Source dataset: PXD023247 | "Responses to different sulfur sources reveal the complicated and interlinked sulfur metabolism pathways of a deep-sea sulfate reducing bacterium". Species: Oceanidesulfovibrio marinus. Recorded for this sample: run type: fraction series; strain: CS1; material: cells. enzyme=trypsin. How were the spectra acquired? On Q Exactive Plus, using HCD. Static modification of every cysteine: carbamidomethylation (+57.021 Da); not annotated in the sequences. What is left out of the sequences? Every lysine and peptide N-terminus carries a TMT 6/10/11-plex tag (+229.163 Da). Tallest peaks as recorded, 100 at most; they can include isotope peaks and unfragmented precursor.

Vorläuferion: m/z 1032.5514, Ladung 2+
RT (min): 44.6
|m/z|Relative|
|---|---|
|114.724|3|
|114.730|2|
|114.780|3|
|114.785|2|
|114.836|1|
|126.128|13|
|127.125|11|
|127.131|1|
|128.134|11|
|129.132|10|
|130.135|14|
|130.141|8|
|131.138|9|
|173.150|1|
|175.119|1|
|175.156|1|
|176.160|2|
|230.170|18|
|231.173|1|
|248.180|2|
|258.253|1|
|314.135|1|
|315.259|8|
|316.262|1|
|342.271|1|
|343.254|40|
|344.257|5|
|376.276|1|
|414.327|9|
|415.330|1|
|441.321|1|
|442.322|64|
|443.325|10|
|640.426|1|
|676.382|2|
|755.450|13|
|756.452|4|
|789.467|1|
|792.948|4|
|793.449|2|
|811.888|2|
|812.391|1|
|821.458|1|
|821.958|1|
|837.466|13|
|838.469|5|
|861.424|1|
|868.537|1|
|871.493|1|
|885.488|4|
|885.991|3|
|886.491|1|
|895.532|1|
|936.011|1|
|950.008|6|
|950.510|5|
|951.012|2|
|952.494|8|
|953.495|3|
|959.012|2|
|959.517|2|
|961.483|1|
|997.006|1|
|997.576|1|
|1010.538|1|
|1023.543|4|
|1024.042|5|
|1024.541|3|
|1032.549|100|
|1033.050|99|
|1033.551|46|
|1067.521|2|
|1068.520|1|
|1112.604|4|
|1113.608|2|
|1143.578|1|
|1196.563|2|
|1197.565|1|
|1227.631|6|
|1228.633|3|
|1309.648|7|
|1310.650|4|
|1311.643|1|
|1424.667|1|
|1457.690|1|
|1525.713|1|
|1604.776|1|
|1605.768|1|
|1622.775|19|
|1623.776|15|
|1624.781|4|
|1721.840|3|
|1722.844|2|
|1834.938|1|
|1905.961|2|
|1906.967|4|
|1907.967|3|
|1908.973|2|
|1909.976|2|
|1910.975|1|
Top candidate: LVPTDIEDDKGQEF (prob. 0.99)
Mods: only the fixed ones
Calculated monoisotopic mass: 2063.0828 Da
Matched intensity: 93%
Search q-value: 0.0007
Protein: DNA gyrase subunit B (gyrB, A0A6P1ZNB8)
Position in protein: 616-629
Peptide ends: one end was not made by the enzyme
Residues the ladder does not order: none
Annotated peaks:
- y(5), 837.466
- y(6), 952.494
- y(7), 1067.521
- y(8), 1196.563
- y(9), 1309.648
- y(10), 1424.667
- y(11), 1525.713
- y(12), 1622.775
- y(12) 2+, 811.888
- y(13), 1721.840
- y(13) 2+, 861.424
- b(1), 343.254
- b(2), 442.322
- b(4), 640.426
- b(5), 755.450
- b(6), 868.537
- b(7), 997.576
- b(8), 1112.604
- b(9), 1227.631
- b(10) 2+, 792.948
- b(11) 2+, 821.458
- b(12) 2+, 885.488
- b(13) 2+, 950.008
- y(12)-H2O, 1604.776
- a(1), 315.259
- a(2), 414.327
- precursor-H2O 2+, 1023.543
- precursor 2+, 1032.549
- internal PTD, 314.135
- cleaved tag, 230.170
- tag reporter, 126.128
- tag reporter, 127.125
- tag reporter, 127.131
- tag reporter, 128.134
- tag reporter, 129.132
- tag reporter, 130.135
- tag reporter, 130.141
- tag reporter, 131.138
- cleaved tag 13C, 231.173
- a(1) 13C, 316.262
- b(1) 13C, 344.257
- a(2) 13C, 415.330
- b(2) 13C, 443.325
- b(5) 13C, 756.452
- b(10) 2+ 13C, 793.449
- y(12) 2+ 13C, 812.391
- b(11) 2+ 13C, 821.958
- y(5) 13C, 838.469
- b(12) 2+ 13C, 885.991
- b(12) 2+ 13C2, 886.491
- b(13) 2+ 13C, 950.510
- b(13) 2+ 13C2, 951.012
- y(6) 13C, 953.495
- precursor-H2O 2+ 13C, 1024.042
- precursor-H2O 2+ 13C2, 1024.541
- precursor 2+ 13C, 1033.050
- precursor 2+ 13C2, 1033.551
- y(7) 13C, 1068.520
- b(8) 13C, 1113.608
- y(8) 13C, 1197.565
- b(9) 13C, 1228.633
- y(9) 13C, 1310.650
- y(9) 13C2, 1311.643
- y(12)-H2O 13C, 1605.768
- y(12) 13C, 1623.776
- y(12) 13C2, 1624.781
- y(13) 13C, 1722.844